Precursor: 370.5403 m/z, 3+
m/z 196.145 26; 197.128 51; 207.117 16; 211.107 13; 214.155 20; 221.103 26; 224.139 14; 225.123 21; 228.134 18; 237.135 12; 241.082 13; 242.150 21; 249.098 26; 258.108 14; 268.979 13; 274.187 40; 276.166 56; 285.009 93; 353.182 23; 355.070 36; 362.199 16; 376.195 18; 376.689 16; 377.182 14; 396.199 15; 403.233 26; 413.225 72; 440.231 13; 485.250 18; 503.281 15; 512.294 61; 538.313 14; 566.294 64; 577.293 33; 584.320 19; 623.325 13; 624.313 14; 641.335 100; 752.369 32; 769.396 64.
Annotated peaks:
m/z 276.166: y2+
m/z 413.225: y3+
m/z 207.117: y3++
m/z 512.294: y4+
m/z 641.335: y5+
m/z 769.396: y6+
m/z 228.134: b2+
m/z 396.199: y3-NH3+
m/z 623.325: y5-H2O+
m/z 624.313: y5-NH3+
m/z 752.369: y6-NH3+
m/z 376.195: y6-H2O++
m/z 376.689: y6-NH3++
m/z 211.107: b2-NH3+
m/z 214.155: int(QL-CO)
m/z 237.135: int(VH)
m/z 242.150: int(QL)
m/z 258.108: int(QE)
Likeliest peptide: VQLQEVHTR [very high, 99%]
Mods: none
Elemental formula: C47H80N16O15
Precursor error: +0.1 ppm
Share of listed intensity explained: 48%
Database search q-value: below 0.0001

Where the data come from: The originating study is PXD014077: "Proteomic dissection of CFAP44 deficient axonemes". The sample under study is from Leishmania mexicana MHOM/GT/2001/U1103. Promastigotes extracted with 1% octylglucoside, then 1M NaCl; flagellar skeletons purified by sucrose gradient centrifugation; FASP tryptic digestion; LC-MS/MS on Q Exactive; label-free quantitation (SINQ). Experimental condition: strain: MHOM/GT/2001/U1103 Cas9 T7; material: flagellar skeletons (axonemes) of promastigotes; genotype: parental (Cas9 T7); extract: detergent- and salt-insoluble flagellar skeleton fraction. Enzyme used for proteolysis: trypsin. Spectra from Q Exactive, fragmentation method HCD.